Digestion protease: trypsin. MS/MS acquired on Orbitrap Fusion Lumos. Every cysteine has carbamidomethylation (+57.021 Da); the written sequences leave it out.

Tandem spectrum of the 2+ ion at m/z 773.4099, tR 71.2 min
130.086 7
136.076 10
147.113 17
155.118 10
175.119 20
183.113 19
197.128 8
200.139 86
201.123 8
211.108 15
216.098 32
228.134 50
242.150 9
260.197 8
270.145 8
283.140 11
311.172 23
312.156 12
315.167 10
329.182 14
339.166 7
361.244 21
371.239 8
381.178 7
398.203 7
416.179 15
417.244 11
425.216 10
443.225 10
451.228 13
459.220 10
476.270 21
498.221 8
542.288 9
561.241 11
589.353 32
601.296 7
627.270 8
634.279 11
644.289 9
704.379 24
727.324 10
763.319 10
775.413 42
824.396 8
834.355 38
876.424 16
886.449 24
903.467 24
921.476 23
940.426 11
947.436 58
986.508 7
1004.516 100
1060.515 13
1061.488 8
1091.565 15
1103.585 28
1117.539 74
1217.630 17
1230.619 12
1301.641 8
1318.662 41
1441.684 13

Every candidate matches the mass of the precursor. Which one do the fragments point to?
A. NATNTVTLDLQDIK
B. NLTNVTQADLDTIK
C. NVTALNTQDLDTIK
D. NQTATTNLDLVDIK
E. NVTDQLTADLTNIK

It is B, NLTNVTQADLDTIK. Matched b and y ions stand at 3 for A, 16 for B, 7 for C, 2 for D and 3 for E.

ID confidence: near certain, 99%
Assigned peaks: 1004.52 y9 | 200.14 a2 | 228.13 b2 | 775.41 y7 | 1318.66 y12 | 216.10 internal-TN | 589.35 y5 | 1103.59 y10 | 903.47 y8 | 886.45 y8-NH3 | 704.38 y6 | 311.17 b3-H2O | 476.27 y4 | 361.24 y3 | 183.11 internal-VT-H2O | 1217.63 y11 | 147.11 y1 | 211.11 b2-NH3 | 329.18 b3 | 312.16 b3-NH3 | 940.43 b9-NH3 | 315.17 internal-TNV | 443.23 b4 | 425.22 b4-H2O | 542.29 b5 | 1301.64 y12-NH3 | 201.12 internal-VT | 260.20 y2 | 986.51 y9-H2O | 130.09 y1-NH3